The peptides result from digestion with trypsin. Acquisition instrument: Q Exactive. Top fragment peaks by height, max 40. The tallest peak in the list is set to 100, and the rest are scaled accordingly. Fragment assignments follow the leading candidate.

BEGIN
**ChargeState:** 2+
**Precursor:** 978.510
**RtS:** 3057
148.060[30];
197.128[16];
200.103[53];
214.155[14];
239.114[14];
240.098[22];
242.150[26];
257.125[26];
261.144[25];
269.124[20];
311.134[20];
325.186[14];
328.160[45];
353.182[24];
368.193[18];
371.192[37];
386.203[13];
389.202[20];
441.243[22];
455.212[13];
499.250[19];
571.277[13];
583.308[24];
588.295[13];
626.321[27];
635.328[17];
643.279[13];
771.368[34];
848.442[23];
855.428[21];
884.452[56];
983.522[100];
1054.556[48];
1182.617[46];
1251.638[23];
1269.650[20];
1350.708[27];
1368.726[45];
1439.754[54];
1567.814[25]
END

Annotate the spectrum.
148.060: y1, 261.144: y2, 389.202: y3, 588.295: y5, 583.308: b5, 771.368: b7, 884.452: b8, 983.522: b9, 1054.556: b10, 1182.617: b11, 1269.650: b12, 635.328: b12^2, 1368.726: b13, 1439.754: b14, 1567.814: b15, 848.442: b16^2, 371.192: y3-H2O, 499.250: y4-H2O, 571.277: y5-NH3, 1251.638: b12-H2O, 626.321: b12-H2O^2, 1350.708: b13-H2O, 200.103: internal-AQ, 214.155: internal-QL-CO, 242.150: internal-QL, 257.125: internal-QQ, 328.160: internal-AQQ, 386.203: internal-VAQS, 441.243: internal-AQQL, 455.212: internal-PELD, 643.279: internal-PELDGM

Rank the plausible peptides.
KPELDGMLVAQSVAQQLE, probability 99%

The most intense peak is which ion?
m/z 983.522 represents b9, namely the first 9 residues (KPELDGMLV), charge 1+.